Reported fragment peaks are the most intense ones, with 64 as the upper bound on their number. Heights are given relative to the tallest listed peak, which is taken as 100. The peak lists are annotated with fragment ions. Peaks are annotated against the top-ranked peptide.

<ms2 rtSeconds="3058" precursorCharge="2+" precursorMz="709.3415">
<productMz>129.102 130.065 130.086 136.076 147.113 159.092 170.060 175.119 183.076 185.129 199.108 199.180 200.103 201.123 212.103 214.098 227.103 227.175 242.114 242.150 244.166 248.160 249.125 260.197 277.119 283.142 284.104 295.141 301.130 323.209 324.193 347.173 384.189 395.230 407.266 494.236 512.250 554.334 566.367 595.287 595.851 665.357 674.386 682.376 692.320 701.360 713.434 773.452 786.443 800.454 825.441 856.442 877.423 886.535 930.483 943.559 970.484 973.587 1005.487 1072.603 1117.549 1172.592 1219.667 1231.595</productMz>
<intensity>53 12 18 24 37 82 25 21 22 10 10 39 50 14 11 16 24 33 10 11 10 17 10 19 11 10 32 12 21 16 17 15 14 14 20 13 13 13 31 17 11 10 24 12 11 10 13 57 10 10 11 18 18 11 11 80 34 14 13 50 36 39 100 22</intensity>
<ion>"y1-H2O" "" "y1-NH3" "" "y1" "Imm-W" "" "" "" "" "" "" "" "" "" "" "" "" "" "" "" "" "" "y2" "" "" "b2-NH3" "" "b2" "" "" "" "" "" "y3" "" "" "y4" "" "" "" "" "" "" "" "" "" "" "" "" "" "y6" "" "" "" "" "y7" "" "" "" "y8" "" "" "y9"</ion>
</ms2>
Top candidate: WNFNC(+71.04)QFFIK
Conf.: 0.75
Competing matches: none of these 0.25

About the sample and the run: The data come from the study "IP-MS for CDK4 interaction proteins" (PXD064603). Sample from Homo sapiens. The sample was digested using trypsin. Note that the data were acquired on Orbitrap Fusion Lumos with HCD fragmentation.